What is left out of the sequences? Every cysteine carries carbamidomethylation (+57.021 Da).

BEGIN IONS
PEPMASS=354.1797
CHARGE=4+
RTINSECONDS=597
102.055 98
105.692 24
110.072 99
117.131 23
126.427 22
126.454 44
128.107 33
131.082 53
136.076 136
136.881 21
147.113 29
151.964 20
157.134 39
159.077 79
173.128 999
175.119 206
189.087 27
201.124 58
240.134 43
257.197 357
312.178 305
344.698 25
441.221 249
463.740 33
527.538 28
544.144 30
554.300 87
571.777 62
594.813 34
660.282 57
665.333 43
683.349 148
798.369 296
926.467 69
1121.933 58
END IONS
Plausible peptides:
1. SLASEKDELEHR (very high)
Modified residues: none; Formula: C58H96N18O23; Matched intensity: 73%; Species: Sordaria macrospora; Stretches of unproven order: S1-L2, S4-E5
What each peak is:
- y1, 175.119
- y2, 312.178
- y3, 441.221
- y4, 554.300
- y5, 683.349
- y6, 798.369
- y7, 926.467
- y7 2+, 463.740
- y9 2+, 571.777
- b2, 201.124
- y5-H2O, 665.333
- a2, 173.128
- int AS-CO, 131.082
- int AS, 159.077
- immonium E, 102.055
- immonium H, 110.072

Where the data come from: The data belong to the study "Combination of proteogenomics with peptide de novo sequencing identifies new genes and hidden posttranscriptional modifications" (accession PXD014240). Sampled organism(s): Sordaria macrospora. Experimental condition: strain: R19027 (wild type); genotype: wild type; genome: PRJNA391581; material: mycelium; time: 7 days; medium: BMM liquid medium; method: trypsin digestion, pH 8. Cleaved with trypsin.